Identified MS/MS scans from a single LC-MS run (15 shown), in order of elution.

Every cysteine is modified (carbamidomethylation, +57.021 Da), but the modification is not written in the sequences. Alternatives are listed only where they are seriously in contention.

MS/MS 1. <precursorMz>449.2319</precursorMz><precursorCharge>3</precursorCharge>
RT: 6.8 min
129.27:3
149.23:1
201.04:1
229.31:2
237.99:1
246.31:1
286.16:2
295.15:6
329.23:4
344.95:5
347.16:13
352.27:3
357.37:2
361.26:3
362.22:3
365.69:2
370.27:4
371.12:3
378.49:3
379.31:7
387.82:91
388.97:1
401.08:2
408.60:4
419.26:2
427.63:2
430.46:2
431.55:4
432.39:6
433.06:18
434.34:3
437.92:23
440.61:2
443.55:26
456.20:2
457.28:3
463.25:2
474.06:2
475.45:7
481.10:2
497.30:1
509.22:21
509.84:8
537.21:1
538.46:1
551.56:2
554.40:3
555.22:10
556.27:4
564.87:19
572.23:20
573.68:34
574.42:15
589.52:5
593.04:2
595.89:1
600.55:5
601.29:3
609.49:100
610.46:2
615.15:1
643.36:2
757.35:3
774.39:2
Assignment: KAEGADANNKTAR
Conf.: 99%
From protein: Oligopeptide ABC transporter, substrate binding protein (oppA, F9UN51)
Peak assignments: 347.16 y3, 352.27 y6++, 387.82 y7++, 443.55 prec-H2O+++, 475.45 y4, 509.22 y10++, 555.22 b6-NH3, 556.27 b6-NH3 M+1, 564.87 y11-H2O++, 572.23 b6, 573.68 y11++, 589.52 y5, 609.49 y12++, 643.36 b7, 757.35 b8, 774.39 y7

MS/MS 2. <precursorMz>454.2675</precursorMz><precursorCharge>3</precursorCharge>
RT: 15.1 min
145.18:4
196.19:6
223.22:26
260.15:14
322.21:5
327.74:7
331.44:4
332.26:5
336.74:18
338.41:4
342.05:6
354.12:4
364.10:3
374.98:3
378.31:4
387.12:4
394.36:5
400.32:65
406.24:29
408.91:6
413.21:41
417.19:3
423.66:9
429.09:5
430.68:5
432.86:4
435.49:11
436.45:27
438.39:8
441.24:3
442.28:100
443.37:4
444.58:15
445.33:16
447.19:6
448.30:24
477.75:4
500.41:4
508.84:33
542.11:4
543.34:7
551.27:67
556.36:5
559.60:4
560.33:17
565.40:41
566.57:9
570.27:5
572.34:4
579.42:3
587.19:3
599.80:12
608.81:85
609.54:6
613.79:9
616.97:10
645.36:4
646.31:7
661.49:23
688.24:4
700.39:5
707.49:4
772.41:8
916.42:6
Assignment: GSSINKITDIKGK
Conf.: 99%
From protein: Cystathionine ABC transporter, substrate binding protein (lp_3214, F9UTB8)
Peak assignments: 145.18 b2, 223.22 y4++, 331.44 y6++, 332.26 y3, 435.49 y12+++, 441.24 b5-H2O, 442.28 b5-NH3, 443.37 b5-NH3 M+1, 445.33 y4, 448.30 prec-H2O+++, 508.84 y9++, 543.34 y5-NH3, 560.33 y5, 565.40 y10++, 579.42 b11++, 587.19 b6, 599.80 y11-H2O++ or b12-NH3++, 608.81 y11++, 661.49 y6, 700.39 b7, 916.42 b9

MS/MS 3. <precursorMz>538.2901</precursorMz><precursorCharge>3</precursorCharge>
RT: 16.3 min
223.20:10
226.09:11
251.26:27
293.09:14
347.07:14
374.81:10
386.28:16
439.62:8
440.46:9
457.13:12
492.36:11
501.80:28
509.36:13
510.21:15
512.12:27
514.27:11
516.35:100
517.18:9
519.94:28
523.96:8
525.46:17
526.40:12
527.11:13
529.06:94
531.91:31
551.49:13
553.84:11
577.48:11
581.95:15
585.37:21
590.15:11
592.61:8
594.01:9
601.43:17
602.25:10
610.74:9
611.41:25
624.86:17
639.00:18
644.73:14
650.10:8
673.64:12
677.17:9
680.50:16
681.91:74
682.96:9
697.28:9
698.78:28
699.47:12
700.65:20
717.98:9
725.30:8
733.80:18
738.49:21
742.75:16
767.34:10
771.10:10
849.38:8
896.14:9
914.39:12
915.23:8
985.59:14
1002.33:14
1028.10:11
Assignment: HLNFVSSENPKVNK
Conf.: 99%
From protein: Prophage P2a protein 7 extracellular protein with lipoprotein anchor (lp_2450, F9UQY9)
Peak assignments: 223.20 a2, 251.26 b2, 501.80 y9++, 551.49 y10++, 585.37 y5, 611.41 b5, 624.86 y11++, 677.17 b12++, 681.91 y12++, 699.47 y6, 738.49 y13++, 914.39 b8, 915.23 b8 M+1

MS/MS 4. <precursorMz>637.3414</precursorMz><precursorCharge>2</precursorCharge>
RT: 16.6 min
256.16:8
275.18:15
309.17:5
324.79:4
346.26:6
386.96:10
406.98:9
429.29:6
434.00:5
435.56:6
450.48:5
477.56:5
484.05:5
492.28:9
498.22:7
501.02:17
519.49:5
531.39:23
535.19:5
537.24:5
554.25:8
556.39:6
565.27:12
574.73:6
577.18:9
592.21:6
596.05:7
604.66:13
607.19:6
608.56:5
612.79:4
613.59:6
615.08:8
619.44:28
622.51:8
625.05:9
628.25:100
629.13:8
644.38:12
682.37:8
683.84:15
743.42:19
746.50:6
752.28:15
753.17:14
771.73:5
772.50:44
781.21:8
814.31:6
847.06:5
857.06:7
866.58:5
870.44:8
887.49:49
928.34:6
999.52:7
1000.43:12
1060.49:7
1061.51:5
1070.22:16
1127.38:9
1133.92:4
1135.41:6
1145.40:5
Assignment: GSEIDKINAAAGK
Conf.: 99%
From protein: FAD:protein FMN transferase (apbE1, F9UMN9)
Peak assignments: 256.16 b3-H2O, 275.18 y3, 346.26 y4, 386.96 y8++ or b4, 501.02 y10++, 531.39 y6, 565.27 y11++, 628.25 prec-H2O++, 644.38 y7, 743.42 b7, 772.50 y8, 870.44 y9-NH3, 887.49 y9, 928.34 b9, 999.52 b10, 1000.43 y10, 1127.38 b12

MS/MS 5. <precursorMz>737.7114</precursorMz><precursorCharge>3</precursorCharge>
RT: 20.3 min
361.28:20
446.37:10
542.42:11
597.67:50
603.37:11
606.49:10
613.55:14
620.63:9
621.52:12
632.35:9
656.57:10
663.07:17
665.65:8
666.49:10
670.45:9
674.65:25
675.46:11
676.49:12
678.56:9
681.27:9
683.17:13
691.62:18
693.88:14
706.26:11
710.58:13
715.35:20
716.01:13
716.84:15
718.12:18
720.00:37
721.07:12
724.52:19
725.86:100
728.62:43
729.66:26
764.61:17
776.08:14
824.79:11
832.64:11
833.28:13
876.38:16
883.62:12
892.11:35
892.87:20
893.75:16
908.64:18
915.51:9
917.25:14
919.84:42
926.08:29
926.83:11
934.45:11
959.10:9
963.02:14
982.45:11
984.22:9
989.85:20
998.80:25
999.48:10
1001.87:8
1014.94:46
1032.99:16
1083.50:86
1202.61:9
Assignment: NTGGVTASSATTATGNSTTAVLTK
Conf.: 90%
From protein: Lipoprotein (lp_0473, F9UKV7)
Peak assignments: 361.28 y3, 632.35 y6, 876.38 b20++, 892.11 y19++, 926.08 b21++, 934.45 y9, 982.45 b22++, 998.80 y22++, 1032.99 b23++

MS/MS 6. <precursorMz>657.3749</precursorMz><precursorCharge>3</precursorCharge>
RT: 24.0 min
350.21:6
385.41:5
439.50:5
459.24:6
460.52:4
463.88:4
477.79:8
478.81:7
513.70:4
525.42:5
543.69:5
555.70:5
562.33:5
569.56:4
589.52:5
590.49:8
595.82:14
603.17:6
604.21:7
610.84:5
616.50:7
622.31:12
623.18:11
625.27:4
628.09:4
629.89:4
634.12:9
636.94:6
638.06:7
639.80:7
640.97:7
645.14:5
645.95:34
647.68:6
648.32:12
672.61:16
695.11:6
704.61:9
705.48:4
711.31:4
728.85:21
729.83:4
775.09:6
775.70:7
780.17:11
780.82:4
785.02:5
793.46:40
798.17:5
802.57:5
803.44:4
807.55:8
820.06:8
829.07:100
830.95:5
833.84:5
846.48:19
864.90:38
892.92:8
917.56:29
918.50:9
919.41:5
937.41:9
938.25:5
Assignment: ANKAELVNNVAAATNLTKK
Conf.: 99%
From protein: DNA-binding protein HU (hbsU, F9UPK7)
Peak assignments: 385.41 b4, 477.79 b9++, 595.82 y17+++, 634.12 b13++ or y18+++, 672.61 y13++, 704.61 y6, 705.48 y6 M+1, 728.85 y14++, 793.46 y15++, 829.07 y16++, 846.48 y8, 892.92 y17++, 917.56 y9, 918.50 y9 M+1

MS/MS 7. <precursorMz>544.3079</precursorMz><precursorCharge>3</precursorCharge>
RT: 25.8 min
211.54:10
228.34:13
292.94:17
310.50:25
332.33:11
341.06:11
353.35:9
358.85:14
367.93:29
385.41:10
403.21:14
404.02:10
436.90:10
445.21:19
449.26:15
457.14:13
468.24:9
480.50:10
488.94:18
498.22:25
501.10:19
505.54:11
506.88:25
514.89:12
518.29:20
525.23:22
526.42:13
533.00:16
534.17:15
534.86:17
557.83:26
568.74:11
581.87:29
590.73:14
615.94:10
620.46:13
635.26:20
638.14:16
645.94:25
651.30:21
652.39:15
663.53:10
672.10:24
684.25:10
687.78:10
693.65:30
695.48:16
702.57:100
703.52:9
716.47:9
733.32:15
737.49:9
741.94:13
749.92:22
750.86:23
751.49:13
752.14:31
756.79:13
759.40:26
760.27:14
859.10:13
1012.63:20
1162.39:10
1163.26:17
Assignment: LNIKLLSDDTDAGKK
Conf.: 99%
From protein: Oligopeptide ABC transporter, substrate binding protein (oppA, F9UN51)
Peak assignments: 332.33 y3, 341.06 b3, 367.93 y7++, 403.21 y4, 449.26 b8++, 506.88 b9++ or y14+++, 518.29 y5, 525.23 y10++, 581.87 y11++, 645.94 y12++, 693.65 y13-H2O++, 695.48 b6, 702.57 y13++, 759.40 y14++, 1012.63 b9

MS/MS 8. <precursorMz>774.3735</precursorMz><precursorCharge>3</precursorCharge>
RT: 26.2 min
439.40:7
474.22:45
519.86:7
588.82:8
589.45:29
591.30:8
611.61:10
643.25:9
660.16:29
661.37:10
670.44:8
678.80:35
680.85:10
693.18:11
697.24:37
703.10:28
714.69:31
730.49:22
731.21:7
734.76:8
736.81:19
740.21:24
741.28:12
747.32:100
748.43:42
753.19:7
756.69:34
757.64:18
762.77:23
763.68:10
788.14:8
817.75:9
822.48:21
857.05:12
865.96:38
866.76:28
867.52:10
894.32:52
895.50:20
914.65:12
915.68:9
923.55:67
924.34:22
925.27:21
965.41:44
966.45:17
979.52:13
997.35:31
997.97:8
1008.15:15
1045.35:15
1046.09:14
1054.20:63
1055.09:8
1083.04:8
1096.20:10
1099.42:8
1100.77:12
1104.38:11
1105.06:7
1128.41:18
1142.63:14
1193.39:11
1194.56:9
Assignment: LTNFDSMKAGKYAFSADNQGR
Conf.: 99%
From protein: Prophage P1 protein 2, mitogenic factor, cell surface lipoprotein (lp_0625, F9UL89)
Peak assignments: 474.22 y4, 589.45 y5, 591.30 b5, 643.25 y6-NH3, 660.16 y6, 678.80 b12++, 693.18 y13++, 714.69 b13++, 736.81 y20+++, 747.32 y7, 748.43 y7 M+1, 756.69 y14++, 788.14 b14++, 822.48 y15++ or b15-H2O++, 865.96 y16++, 894.32 y8, 895.50 y8 M+1, 923.55 y17++, 965.41 y9, 966.45 y9 M+1, 997.35 y18++, 1054.20 y19++, 1104.38 y20++, 1128.41 y10, 1193.39 b11, 1194.56 b11 M+1

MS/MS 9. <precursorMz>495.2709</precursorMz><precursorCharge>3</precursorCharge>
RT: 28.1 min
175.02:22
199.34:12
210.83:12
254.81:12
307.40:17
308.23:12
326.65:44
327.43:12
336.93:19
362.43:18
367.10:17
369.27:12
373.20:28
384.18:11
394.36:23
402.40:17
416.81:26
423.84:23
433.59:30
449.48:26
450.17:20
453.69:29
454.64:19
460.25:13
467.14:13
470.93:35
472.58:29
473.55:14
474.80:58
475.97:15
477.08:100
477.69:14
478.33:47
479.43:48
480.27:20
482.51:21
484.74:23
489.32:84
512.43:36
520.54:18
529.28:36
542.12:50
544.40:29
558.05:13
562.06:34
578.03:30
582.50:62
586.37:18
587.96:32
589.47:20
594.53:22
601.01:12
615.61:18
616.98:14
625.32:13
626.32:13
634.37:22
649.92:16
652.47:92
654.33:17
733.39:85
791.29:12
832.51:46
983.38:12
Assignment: KVTAADFVYSVQR
Conf.: 99%
From protein: Oligopeptide ABC transporter,oligopeptide-binding protein (lp_0018, F9US48)
Peak assignments: 175.02 y1, 402.40 y3, 416.81 b8++, 489.32 y4, 542.12 b10++, 582.50 b11-H2O++, 586.37 b6, 634.37 y5-H2O, 652.47 y5, 733.39 b7, 832.51 b8

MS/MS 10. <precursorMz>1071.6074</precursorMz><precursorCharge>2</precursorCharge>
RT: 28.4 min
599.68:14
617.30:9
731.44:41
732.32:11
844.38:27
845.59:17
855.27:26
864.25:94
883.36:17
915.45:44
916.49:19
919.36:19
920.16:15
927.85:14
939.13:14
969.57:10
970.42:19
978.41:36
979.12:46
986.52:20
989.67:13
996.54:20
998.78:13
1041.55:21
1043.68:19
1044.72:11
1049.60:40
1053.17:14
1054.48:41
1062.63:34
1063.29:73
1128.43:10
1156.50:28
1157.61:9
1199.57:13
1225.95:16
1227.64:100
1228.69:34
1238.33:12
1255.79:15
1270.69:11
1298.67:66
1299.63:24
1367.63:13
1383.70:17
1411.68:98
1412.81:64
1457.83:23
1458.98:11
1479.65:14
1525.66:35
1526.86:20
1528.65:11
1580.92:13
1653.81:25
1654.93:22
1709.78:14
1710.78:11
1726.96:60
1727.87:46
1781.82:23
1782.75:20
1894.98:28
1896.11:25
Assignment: SVTQPTATTRLAALNQQLTK
Conf.: 99%
From protein: Lipoprotein (lp_1812, F9UPF5)
Peak assignments: 617.30 y5, 731.44 y6, 732.32 y6 M+1, 844.38 y7, 864.25 y16++, 915.45 y8, 916.49 y8 M+1, 927.85 y17++, 978.41 y18++, 986.52 y9, 1062.63 prec-H2O++, 1156.50 b11, 1157.61 b11 M+1, 1199.57 a12, 1227.64 b12, 1228.69 b12 M+1, 1255.79 y11, 1298.67 b13, 1299.63 b13 M+1, 1383.70 a14, 1411.68 b14, 1412.81 b14 M+1, 1457.83 y13, 1458.98 y13 M+1, 1525.66 b15, 1526.86 b15 M+1, 1653.81 b16, 1654.93 b16 M+1, 1726.96 y16, 1727.87 y16 M+1, 1781.82 b17, 1782.75 b17 M+1, 1894.98 b18, 1896.11 b18 M+1

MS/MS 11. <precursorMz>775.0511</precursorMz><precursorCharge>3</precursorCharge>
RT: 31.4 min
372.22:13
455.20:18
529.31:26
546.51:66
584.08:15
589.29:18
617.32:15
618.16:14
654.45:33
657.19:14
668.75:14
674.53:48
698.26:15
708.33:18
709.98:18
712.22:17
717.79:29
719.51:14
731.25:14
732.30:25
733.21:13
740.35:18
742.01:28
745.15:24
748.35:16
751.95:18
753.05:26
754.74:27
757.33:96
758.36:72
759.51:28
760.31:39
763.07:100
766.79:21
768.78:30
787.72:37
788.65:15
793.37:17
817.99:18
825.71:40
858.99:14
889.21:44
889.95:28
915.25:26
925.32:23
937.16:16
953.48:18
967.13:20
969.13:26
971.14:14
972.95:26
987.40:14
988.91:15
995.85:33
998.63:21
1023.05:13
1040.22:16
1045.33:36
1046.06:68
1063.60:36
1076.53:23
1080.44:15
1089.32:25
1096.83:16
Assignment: KQIWDNDM[Oxidation]SDSTVLQNVVSK
Conf.: 90%
From protein: Foldase protein PrsA 1 (prsA1, Q88X05)
Peak assignments: 546.51 y5, 654.45 b5-NH3, 674.53 y6, 719.51 b12++, 768.78 b13++, 787.72 y7, 788.65 y7 M+1, 825.71 b14++, 1089.32 b19++ or y19-H2O++

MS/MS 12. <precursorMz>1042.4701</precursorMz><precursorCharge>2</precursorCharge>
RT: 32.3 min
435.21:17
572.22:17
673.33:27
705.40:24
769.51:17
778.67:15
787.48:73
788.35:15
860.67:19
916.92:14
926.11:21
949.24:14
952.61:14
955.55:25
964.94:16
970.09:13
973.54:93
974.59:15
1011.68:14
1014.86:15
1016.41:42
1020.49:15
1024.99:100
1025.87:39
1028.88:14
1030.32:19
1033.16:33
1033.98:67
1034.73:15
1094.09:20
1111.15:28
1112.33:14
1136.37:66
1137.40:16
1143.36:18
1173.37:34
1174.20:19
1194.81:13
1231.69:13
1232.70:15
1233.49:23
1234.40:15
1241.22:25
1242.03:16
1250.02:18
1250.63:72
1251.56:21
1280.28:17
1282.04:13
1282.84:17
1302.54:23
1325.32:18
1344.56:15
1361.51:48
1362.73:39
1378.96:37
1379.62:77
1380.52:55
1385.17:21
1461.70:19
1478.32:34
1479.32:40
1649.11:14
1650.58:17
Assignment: YAEELVENYWNTHSNSK
Conf.: 99%
From protein: Prophage P1 protein 2, mitogenic factor, cell surface lipoprotein (lp_0625, F9UL89)
Peak assignments: 435.21 y4, 572.22 y5, 673.33 y6, 705.40 b6, 787.48 y7, 788.35 y7 M+1, 955.55 y8-H2O, 973.54 y8, 974.59 y8 M+1, 1033.16 prec-H2O++, 1136.37 y9, 1137.40 y9 M+1, 1233.49 y10-NH3, 1234.40 y10-NH3 M+1, 1250.63 y10, 1251.56 y10 M+1, 1379.62 y11, 1380.52 y11 M+1, 1461.70 y12-NH3

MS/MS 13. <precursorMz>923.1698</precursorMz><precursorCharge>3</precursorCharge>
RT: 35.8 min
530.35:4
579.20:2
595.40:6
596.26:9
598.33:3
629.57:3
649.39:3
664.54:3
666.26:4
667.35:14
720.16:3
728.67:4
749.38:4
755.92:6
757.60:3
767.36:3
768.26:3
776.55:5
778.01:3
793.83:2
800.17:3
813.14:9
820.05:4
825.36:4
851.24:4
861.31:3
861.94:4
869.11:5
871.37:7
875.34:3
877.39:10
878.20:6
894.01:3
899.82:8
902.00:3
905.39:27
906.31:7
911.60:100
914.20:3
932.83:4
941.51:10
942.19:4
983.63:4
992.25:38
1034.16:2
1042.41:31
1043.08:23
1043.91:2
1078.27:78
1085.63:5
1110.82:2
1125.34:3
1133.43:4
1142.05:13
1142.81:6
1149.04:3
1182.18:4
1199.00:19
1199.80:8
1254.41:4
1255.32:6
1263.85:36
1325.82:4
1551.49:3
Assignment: QIENQATTQQAVQELTLNKVLNQR
Conf.: 99%
From protein: Foldase protein PrsA 2 (prsA2, Q88T16)
Peak assignments: 530.35 y4, 596.26 b5-NH3, 666.26 b6-H2O, 667.35 b6-NH3, 728.67 y12++, 757.60 y6, 767.36 b7-H2O, 778.01 y13++, 813.14 y14++, 871.37 y7, 877.39 y15++, 941.51 y16++, 992.25 y17++, 1042.41 y18++, 1078.27 y19++, 1085.63 y9, 1142.05 y20++, 1199.00 y21++ or y10, 1263.85 y22++

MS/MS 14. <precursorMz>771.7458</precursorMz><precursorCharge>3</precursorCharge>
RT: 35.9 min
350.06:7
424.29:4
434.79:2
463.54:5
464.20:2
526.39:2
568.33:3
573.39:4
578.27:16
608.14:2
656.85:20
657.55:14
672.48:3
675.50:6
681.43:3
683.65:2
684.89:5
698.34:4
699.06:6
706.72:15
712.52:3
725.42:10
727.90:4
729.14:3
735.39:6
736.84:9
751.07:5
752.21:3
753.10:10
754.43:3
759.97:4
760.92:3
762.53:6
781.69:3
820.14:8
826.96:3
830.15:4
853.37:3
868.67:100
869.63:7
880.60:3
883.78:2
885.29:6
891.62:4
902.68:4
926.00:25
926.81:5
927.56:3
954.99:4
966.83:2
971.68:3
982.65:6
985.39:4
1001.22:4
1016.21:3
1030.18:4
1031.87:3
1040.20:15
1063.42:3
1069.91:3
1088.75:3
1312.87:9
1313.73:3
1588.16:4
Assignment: YADLDPNIVPGGENLKVTLER
Conf.: 99%
From protein: 2,3-bisphosphoglycerate-dependent phosphoglycerate mutase 2 (gpmA2, Q88T35)
Peak assignments: 463.54 b4, 578.27 b5 or b11++, 656.85 y12++, 675.50 b6, 706.72 y13++, 820.14 y15++, 868.67 y16++, 902.68 b8, 926.00 y17++, 982.65 y18++, 1040.20 y19++, 1312.87 y12, 1313.73 y12 M+1

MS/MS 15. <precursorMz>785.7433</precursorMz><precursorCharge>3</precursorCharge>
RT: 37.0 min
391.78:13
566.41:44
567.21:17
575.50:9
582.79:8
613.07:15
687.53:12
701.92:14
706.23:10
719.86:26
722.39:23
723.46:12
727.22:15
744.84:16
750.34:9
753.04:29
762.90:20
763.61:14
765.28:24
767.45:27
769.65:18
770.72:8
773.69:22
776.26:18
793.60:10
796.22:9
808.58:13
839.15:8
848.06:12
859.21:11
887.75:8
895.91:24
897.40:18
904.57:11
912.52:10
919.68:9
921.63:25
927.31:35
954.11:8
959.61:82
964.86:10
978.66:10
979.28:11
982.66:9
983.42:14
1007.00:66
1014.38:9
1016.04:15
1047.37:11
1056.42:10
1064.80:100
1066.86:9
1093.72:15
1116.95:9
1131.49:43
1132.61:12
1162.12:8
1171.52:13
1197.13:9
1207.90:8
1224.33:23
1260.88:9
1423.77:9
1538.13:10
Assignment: VKDGNFSAYIEPLQAFNASKR
Conf.: 99%
From protein: Prophage P1 protein 5, superinfection exclusion (Cell surface N-anchored) (lp_0628, F9UL91)
Peak assignments: 566.41 y10++, 575.50 y5, 613.07 b11++, 687.53 y12++, 722.39 y6, 723.46 y6 M+1, 776.26 y7-NH3, 793.60 y7, 808.58 b15-H2O++, 848.06 y15++, 921.63 y16++ or y8, 978.66 y17++, 983.42 b18++, 1007.00 y18++, 1064.80 y19++, 1131.49 y10, 1132.61 y10 M+1

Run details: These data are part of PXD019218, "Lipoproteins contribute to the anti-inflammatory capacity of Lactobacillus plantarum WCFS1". Organism(s): Lactiplantibacillus plantarum WCFS1. Culture supernatant proteins TCA-precipitated, SDS-PAGE, five gel slices per sample, in-gel trypsin digestion, C18 cleanup, nanoLC (EASY-nLC) on LTQ Orbitrap XL, label-free quantitation. Sample details: strain: WCFS1; material: culture supernatant proteins; medium: chemically defined medium; extract: TCA precipitation, SDS-PAGE gel slices; genotype: lgt deletion mutant; fraction: gel slice 5. Enzyme: trypsin. Frag. method: CID. The fragment scans are low resolution (about ±0.5 m/z).